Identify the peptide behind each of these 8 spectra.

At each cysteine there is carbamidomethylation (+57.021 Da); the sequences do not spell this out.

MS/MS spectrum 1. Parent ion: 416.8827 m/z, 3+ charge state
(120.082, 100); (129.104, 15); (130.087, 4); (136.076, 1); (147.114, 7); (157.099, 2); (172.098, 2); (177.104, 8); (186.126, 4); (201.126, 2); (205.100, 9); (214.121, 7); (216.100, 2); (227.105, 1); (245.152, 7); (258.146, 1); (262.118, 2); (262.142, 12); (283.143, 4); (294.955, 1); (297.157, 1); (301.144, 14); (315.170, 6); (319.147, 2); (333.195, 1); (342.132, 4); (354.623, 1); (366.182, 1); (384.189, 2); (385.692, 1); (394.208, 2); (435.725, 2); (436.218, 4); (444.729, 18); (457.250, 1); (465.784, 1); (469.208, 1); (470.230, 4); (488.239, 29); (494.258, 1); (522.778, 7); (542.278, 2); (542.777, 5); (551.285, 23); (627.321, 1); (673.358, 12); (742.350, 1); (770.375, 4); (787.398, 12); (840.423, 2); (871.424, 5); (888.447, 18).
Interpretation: FGGVTNGKPEDK - 0.99
Mods: none
Peaks accounted for:
immonium F: 120.082
y4+: 488.239
y11++: 551.285
y8+: 888.447
y8++: 444.729
y1-H2O+: 129.104
y2+: 262.142
y6+: 673.358
y7+: 787.398
b2+: 205.100
a2+: 177.104
y10++: 522.778
int. GGV: 214.121
y1+: 147.114
int. VTN: 315.170
y8-NH3+: 871.424
y11-NH3++: 542.777
int. GK: 186.126
y8-NH3++: 436.218
y1-NH3+: 130.087
y7-NH3+: 770.375
y4-H2O+: 470.230
int. PED: 342.132
int. TN: 216.100
y11-H2O++: 542.278
int. GV: 157.099
b3+: 262.118
y7++: 394.208
int. VT: 201.126
y8-H2O++: 435.725
int. GVT: 258.146
int. VTN-H2O: 297.157
y9++: 494.258
y7-NH3++: 385.692
int. PE: 227.105

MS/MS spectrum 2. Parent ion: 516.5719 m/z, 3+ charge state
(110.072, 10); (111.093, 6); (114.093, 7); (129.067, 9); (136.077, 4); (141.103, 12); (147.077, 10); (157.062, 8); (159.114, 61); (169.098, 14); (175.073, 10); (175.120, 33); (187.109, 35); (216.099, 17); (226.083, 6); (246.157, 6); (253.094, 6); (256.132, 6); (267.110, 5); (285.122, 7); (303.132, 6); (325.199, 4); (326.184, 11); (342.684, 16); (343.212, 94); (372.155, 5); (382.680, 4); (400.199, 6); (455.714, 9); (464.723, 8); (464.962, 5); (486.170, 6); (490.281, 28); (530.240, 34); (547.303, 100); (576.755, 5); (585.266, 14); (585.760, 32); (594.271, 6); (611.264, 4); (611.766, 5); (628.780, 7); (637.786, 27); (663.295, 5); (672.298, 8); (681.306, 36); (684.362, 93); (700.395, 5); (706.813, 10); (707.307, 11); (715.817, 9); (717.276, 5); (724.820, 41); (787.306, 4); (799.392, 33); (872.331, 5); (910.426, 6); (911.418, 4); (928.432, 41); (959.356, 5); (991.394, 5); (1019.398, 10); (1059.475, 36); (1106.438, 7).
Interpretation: VSSSQMEDHGFPAR - 0.99
Mods: none
Peaks accounted for:
y5+: 547.303
y3+: 343.212
y6+: 684.362
a2+: 159.114
y8+: 928.432
y13++: 724.820
y12++: 681.306
y9+: 1059.475
b2+: 187.109
y9++: 530.240
y7+: 799.392
y1+: 175.120
y10-NH3++: 585.760
y4+: 490.281
y11++: 637.786
int. SQ: 216.099
y6++: 342.684
y10-H2O++: 585.266
b2-H2O+: 169.098
y3-NH3+: 326.184
immonium H: 110.072
int. SS: 175.073
int. SS-CO: 147.077
y8-H2O++: 455.714
y13-H2O++: 715.817
y12-H2O++: 672.298
int. SS-H2O: 157.062
y8++: 464.723
int. SSQ-H2O: 285.122
y11-H2O++: 628.780
y8-H2O+: 910.426
int. SSQ: 303.132
y7++: 400.199
b3-H2O+: 256.132
y2+: 246.157
y10++: 594.271
int. DH: 253.094
y3-H2O+: 325.199

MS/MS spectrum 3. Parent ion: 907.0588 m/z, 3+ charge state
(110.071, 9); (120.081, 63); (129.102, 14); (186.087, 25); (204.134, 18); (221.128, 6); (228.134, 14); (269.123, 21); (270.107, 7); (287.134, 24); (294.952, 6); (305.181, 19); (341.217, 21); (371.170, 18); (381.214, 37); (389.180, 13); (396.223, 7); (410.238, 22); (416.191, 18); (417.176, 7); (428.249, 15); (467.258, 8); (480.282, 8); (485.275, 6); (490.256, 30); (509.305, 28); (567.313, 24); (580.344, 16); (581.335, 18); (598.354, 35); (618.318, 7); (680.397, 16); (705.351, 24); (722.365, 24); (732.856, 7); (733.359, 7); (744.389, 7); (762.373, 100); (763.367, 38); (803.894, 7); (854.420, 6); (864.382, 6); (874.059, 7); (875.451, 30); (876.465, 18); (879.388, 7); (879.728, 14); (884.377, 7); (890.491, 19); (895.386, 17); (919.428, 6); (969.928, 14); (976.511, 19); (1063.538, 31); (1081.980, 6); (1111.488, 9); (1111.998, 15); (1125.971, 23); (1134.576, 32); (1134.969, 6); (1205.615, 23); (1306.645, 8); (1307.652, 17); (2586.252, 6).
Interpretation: [+43.0058]-GTFCVDCETYHTAASTLGSQGQTGK - 0.99
Mods: carbamylation on the N-terminus
Peaks accounted for:
y8+: 762.373
immonium F: 120.081
y12+: 1134.576
y11+: 1063.538
y9+: 875.451
y5+: 490.256
int. GQT: 287.134
y15++: 722.365
y7+: 705.351
y13+: 1205.615
int. GQT-H2O: 269.123
y10+: 976.511
y3+: 305.181
y2+: 204.134
y1-H2O+: 129.102
immonium H: 110.071
y14+: 1306.645
y6+: 618.318
y16++: 803.894
b21-H2O++: 1134.969
y17++: 854.420

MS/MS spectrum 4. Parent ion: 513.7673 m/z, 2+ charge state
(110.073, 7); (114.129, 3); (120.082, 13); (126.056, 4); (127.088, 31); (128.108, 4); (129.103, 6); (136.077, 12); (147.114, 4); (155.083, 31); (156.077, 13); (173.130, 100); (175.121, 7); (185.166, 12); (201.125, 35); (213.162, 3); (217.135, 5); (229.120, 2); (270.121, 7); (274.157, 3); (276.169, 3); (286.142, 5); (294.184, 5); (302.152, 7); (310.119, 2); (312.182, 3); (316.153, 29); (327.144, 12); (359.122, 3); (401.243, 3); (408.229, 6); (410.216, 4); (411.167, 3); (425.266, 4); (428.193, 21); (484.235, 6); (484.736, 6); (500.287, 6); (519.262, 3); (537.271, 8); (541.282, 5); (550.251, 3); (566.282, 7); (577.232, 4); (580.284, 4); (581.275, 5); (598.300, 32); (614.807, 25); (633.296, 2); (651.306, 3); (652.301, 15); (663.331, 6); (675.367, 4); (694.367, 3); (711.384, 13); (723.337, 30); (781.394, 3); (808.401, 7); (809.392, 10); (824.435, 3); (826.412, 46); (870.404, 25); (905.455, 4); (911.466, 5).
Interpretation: TVDLGLTGNH - 0.99
Mods: none
Peaks accounted for:
a2+: 173.130
y8+: 826.412
b2+: 201.125
y6+: 598.300
b3+: 316.153
y4+: 428.193
y7+: 711.384
y1+: 156.077
y3+: 327.144
y8-NH3+: 809.392
immonium H: 110.073
y2+: 270.121
y8-H2O+: 808.401
y6-NH3+: 581.275
int. DLG: 286.142
y5+: 541.282
y6-H2O+: 580.284
y4-NH3+: 411.167
int. DL: 229.120
y3-NH3+: 310.119

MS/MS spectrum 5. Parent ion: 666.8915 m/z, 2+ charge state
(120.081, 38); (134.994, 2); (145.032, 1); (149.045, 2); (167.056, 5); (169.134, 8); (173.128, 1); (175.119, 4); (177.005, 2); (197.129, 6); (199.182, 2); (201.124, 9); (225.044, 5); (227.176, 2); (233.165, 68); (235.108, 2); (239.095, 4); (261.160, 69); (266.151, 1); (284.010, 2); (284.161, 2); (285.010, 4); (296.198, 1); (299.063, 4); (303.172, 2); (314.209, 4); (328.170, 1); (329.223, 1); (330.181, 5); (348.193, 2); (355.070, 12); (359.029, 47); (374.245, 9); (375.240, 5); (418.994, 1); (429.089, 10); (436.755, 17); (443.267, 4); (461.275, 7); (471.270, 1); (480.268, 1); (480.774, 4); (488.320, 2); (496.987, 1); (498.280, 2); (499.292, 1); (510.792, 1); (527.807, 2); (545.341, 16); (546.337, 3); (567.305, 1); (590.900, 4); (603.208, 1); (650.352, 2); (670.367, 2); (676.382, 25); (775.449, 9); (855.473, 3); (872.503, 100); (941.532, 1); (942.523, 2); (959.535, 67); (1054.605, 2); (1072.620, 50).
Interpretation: FLLSPVMGLLSR - 0.99
Mods: none
Peaks accounted for:
y8+: 872.503
b2+: 261.160
a2+: 233.165
y9+: 959.535
y10+: 1072.620
immonium F: 120.081
y6+: 676.382
y8++: 436.755
y5+: 545.341
int. LS: 201.124
b3+: 374.245
y7+: 775.449
int. PV-CO: 169.134
b4+: 461.275
int. PV: 197.129
y3+: 375.240
y6-NH3++: 330.181
y1+: 175.119
b4-H2O+: 443.267
int. LLS: 314.209
y8-NH3+: 855.473
y10-H2O+: 1054.605
y10-H2O++: 527.807
int. LL: 227.176
y4+: 488.320
int. SPV: 284.161
int. LL-CO: 199.182
y9++: 480.268
y9-H2O+: 941.532
int. SPV-H2O: 266.151
y9-H2O++: 471.270
int. PVM: 328.170
int. LS-CO: 173.128
int. LLS-H2O: 296.198

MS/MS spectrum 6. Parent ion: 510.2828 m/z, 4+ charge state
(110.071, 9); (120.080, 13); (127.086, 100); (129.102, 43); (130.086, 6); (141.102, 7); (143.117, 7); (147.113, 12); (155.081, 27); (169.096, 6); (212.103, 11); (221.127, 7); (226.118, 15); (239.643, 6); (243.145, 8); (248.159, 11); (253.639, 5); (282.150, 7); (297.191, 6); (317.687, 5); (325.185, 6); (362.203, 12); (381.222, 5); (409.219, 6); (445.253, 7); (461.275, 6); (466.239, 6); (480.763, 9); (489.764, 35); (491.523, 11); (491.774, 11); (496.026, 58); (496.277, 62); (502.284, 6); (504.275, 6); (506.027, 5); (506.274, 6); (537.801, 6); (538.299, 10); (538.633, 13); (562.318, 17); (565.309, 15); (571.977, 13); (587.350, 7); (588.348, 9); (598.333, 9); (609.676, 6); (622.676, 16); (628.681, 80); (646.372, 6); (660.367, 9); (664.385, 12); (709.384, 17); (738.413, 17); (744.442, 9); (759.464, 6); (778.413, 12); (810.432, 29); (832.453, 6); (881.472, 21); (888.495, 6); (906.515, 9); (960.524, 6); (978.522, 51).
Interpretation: GPGLTHGVVNKPATFTVNTK - 0.99
Mods: none
Peaks accounted for:
a2+: 127.086
y18+++: 628.681
y19++++ M+1: 496.277
y19++++: 496.026
y9+: 978.522
y1-H2O+: 129.102
y9++: 489.764
y7+: 810.432
b2+: 155.081
y8+: 881.472
y6+: 709.384
y14++: 738.413
y5+: 562.318
y15+++ M+1: 538.633
immonium F: 120.080
y16+++: 571.977
y3+: 362.203
y1+: 147.113
y2+: 248.159
b3+: 212.103
y15+++: 538.299
y12++: 660.367
y9-H2O++: 480.763
immonium H: 110.071
int. NK: 243.145
b6++: 282.150
int. PA-CO: 141.102
a4+: 297.191
int. PA: 169.096
y4+: 461.275
y1-NH3+: 130.086
int. PGLTH: 506.274
b4+: 325.185
y17+++: 609.676
int. GLTH: 409.219
precursor-NH3++++: 506.027

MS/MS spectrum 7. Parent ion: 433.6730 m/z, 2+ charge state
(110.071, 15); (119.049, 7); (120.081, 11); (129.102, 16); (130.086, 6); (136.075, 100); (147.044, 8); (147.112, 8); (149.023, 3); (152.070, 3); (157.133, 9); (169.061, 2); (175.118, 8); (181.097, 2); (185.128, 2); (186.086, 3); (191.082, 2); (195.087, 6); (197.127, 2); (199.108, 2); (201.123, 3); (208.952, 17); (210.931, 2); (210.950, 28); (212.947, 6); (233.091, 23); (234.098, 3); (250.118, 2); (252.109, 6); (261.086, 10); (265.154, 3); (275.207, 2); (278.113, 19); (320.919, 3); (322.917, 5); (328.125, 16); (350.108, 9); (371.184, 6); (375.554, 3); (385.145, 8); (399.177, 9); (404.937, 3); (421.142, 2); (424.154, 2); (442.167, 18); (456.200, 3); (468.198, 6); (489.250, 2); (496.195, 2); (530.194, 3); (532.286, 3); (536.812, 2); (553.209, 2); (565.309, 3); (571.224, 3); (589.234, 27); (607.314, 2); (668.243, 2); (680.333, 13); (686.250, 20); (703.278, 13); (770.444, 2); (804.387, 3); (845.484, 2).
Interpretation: YNFGGHGD - 0.99
Mods: none
Peaks accounted for:
immonium Y: 136.075
y6+: 589.234
y7-NH3+: 686.250
b2+: 278.113
y5+: 442.167
y3+: 328.125
immonium H: 110.071
y7+: 703.278
immonium F: 120.081
b2-NH3+: 261.086
int. FGGH: 399.177
y4+: 385.145
int. GGH: 252.109
int. GH: 195.087
y6-H2O+: 571.224
a2+: 250.118
y5-H2O+: 424.154

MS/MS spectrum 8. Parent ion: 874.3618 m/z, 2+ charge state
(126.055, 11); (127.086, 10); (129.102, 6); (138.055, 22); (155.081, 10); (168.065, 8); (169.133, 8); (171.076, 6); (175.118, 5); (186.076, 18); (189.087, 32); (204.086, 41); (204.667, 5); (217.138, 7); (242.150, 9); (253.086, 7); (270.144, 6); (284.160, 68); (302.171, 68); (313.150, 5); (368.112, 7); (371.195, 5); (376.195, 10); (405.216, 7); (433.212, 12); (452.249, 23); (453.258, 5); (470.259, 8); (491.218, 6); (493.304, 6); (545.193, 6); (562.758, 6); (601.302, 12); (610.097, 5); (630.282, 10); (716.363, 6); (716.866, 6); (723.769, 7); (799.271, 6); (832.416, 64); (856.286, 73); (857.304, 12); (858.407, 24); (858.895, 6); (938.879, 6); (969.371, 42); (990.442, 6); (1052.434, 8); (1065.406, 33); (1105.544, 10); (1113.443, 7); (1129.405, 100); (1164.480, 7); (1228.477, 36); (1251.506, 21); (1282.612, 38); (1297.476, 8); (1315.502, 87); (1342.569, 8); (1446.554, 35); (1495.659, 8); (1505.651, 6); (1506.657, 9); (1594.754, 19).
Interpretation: TSLMSVCLGRDCDM[+15.9949]S - 0.99
Mods: oxidation on M14
Peaks accounted for:
y9+: 1129.405
y11+: 1315.502
y7+: 856.286
b3+: 302.171
b3-H2O+: 284.160
y8+: 969.371
y10+: 1228.477
y12+: 1446.554
y9-CH4SO+: 1065.406
b2+: 189.087
y11-CH4SO+: 1251.506
b6-H2O+: 601.302
b4+: 433.212
b10+: 1105.544
b13+: 1495.659
y11-H2O+: 1297.476
y2+: 253.086
a4+: 405.216
y10-CH4SO+: 1164.480
y12++: 723.769
y3+: 368.112
y6+: 799.271
b2-H2O+: 171.076

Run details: Species: Homo sapiens. Fragmented by HCD.